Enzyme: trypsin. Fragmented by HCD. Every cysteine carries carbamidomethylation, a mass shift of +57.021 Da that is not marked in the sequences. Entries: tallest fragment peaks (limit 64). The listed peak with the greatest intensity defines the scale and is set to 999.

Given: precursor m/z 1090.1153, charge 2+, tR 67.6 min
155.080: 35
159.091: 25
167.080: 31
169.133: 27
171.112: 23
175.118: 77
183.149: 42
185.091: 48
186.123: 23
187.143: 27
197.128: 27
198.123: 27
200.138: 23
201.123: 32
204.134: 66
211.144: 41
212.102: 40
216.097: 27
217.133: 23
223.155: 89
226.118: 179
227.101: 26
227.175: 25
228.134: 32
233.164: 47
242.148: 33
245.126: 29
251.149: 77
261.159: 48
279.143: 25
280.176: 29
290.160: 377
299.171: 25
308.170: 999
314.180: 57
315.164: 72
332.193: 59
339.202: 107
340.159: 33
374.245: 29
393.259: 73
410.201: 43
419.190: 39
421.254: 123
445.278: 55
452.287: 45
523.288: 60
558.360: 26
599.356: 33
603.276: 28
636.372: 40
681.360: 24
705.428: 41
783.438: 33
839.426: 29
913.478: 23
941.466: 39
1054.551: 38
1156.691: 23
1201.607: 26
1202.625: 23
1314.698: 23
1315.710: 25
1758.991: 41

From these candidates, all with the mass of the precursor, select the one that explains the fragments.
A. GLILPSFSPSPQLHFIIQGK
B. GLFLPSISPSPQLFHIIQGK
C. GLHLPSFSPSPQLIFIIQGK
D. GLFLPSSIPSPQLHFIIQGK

Best fit: C
The b and y ion matches total 6 for A, 5 for B, 12 for C and 6 for D.

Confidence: 99%
Fragment ions:
308.170 b3
290.160 b3-H2O
226.118 internal PQ
421.254 b4
339.202 internal PQL
223.155 internal LH-CO
251.149 internal LH
393.259 a4
315.164 y3-NH3
204.134 y2
523.288 internal PSPQL
332.193 y3
314.180 y3-H2O
445.278 y4
261.159 internal IF
185.091 internal PS
233.164 internal IF-CO
452.287 internal PQLI
410.201 internal PSPQ
183.149 internal LP-CO
705.428 y6
1758.991 y16
211.144 internal LP
636.372 internal PSPQLI
419.190 internal PSFS
242.148 internal QL
599.356 internal PQLIF
167.080 internal PS-H2O
374.245 internal LIF
280.176 a3
839.426 b8
603.276 internal PSFSPS
198.123 internal PQ-CO
558.360 y5
227.175 internal LI
299.171 internal IQG
681.360 b13²⁺
186.123 y2-H2O
171.112 b2
1156.691 y10